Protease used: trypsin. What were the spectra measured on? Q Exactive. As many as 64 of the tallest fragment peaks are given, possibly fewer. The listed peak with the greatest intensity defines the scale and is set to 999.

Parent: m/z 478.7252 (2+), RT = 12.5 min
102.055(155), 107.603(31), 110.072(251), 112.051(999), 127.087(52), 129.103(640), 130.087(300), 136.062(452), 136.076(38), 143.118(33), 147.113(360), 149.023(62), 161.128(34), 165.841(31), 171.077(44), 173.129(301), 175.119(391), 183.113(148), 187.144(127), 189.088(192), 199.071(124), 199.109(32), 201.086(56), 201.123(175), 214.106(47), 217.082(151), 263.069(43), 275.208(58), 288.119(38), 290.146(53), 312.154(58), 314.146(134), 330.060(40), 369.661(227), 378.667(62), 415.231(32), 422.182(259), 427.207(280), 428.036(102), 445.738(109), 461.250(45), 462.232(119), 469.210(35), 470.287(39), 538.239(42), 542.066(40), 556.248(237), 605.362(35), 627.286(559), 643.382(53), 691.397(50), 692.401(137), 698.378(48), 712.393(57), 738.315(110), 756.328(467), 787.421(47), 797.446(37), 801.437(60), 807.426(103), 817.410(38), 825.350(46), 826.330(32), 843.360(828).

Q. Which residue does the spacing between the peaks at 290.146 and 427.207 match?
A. A residue mass of 137.059, that of histidine (H), matches the observed gap of 137.061.

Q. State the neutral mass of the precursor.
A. A neutral mass of 955.436 Da follows from (m/z − 1.00728) × 2.

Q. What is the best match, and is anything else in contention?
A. LSEAEHDR, probability 0.99

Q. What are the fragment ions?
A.
102.055  Imm-E
110.072  Imm-H
173.129  a2
175.119  y1
183.113  b2-H2O
189.088  int(SE-CO)
199.071  int(SE-H2O)
201.086  int(EA)
201.123  b2
217.082  int(SE)
288.119  int(SEA)
290.146  y2
312.154  b3-H2O
314.146  y5^2+
369.661  y6-H2O^2+
378.667  y6^2+
422.182  y7^2+
427.207  y3
538.239  y4-H2O
556.248  y4
627.286  y5
738.315  y6-H2O
756.328  y6
825.350  y7-H2O
826.330  y7-NH3
843.360  y7

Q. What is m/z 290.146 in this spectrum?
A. m/z 290.146: y2, the last 2 residues (DR), charge 1+.

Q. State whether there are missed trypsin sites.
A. It has none.

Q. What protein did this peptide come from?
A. Difficidin polyketide synthase (dfnD, A0A1S6KMD5), residues 3792 to 3799; it is shared, with other genes numbering 1.